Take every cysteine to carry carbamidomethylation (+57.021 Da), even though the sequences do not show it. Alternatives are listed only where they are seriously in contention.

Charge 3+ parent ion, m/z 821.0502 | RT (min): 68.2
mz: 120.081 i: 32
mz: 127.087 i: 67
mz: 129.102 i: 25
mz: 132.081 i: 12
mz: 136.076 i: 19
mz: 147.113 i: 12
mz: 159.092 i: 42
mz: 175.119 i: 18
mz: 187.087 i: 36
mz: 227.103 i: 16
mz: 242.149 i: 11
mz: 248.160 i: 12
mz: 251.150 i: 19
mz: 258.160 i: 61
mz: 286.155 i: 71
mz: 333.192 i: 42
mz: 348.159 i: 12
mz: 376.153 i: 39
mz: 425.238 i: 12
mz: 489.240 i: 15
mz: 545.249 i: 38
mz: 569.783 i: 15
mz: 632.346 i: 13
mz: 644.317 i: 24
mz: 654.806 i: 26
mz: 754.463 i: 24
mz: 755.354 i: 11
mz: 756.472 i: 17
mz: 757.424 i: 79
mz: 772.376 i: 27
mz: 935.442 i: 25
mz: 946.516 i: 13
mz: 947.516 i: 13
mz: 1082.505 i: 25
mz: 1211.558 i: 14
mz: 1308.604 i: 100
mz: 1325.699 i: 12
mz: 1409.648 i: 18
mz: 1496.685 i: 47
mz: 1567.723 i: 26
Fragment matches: 120.081 -> immonium F, 129.102 -> y1-18, 136.076 -> immonium Y, 147.113 -> y1, 159.092 -> immonium W, 227.103 -> internal PE, 248.160 -> y2, 258.160 -> a2, 286.155 -> b2, 348.159 -> internal SM(ox)L, 545.249 -> y4, 644.317 -> y5, 654.806 -> y10^2+, 755.354 -> y6-17, 772.376 -> y6, 935.442 -> y7, 1082.505 -> y8, 1211.558 -> y9, 1308.604 -> y10, 1409.648 -> y11, 1496.685 -> y12, 1567.723 -> y13
Interpretation: VWFGGSM(ox)LASTPEFYQVCHTK
P(correct): 0.99
Runners-up: none close
Monoisotopic mass: 2460.1242 Da
Matched intensity: 60%
Protein: Actin-related protein 3 (ACTR3, P61158)
Protein positions: 377-397
Species: Homo sapiens
Residues the ladder does not order: V1-W2, F3-L8, C18-H19

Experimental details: The specimen is from Homo sapiens. Recorded for this sample: clinical group: histologically normal; time: fetal; material: gut; extract: basic reversed-phase peptide fractionation; method: basic reversed-phase fractionation, LTQ Orbitrap Elite; fraction: 03. Peptide fragmentation: HCD.